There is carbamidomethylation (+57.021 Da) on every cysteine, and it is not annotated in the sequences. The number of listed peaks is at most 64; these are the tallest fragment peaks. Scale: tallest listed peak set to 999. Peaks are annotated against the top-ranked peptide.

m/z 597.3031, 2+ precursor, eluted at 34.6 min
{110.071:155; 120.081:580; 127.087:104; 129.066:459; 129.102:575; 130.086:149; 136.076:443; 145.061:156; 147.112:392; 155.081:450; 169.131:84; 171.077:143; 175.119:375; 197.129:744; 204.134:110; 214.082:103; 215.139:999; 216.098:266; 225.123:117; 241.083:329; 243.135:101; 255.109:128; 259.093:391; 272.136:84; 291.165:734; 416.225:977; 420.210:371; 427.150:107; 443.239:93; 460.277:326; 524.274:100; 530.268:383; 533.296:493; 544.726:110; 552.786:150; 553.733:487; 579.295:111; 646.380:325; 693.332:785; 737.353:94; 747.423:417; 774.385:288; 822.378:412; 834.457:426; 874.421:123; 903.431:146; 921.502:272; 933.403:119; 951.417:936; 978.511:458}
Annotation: 129.066 [b2]; 129.102 [y1-H2O]; 130.086 [y1-NH3]; 147.112 [y1]; 204.134 [y2]; 216.098 [b3]; 255.109 [b4-H2O]; 291.165 [y3]; 420.210 [y4]; 524.274 [y11-H2O^2]; 533.296 [y5]; 552.786 [y12-H2O^2]; 646.380 [y6]; 747.423 [y7]; 774.385 [b9]; 834.457 [y8]; 903.431 [b10]; 921.502 [y9]; 978.511 [y10]
Rank 1: AGSGSSTLLESGK, secure, 99%
Elemental formula: C48H84N14O21 | Calculated mass: 1192.5935 Da | Error: -1.6 ppm | Cleavages seen: 11 of 12 | Measured neutral mass: 1192.592 Da | Residues the ladder does not order: A1-G2

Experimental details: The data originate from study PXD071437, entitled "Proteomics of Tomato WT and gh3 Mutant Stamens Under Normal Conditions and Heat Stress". The sample is from Solanum lycopersicum. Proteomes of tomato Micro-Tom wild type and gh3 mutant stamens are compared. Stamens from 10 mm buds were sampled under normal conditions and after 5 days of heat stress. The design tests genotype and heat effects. Experimental condition: strain: Micro-Tom; material: stamens from 10 mm floral buds. The proteins had been digested by trypsin. The experiment used Q Exactive as its mass spectrometer.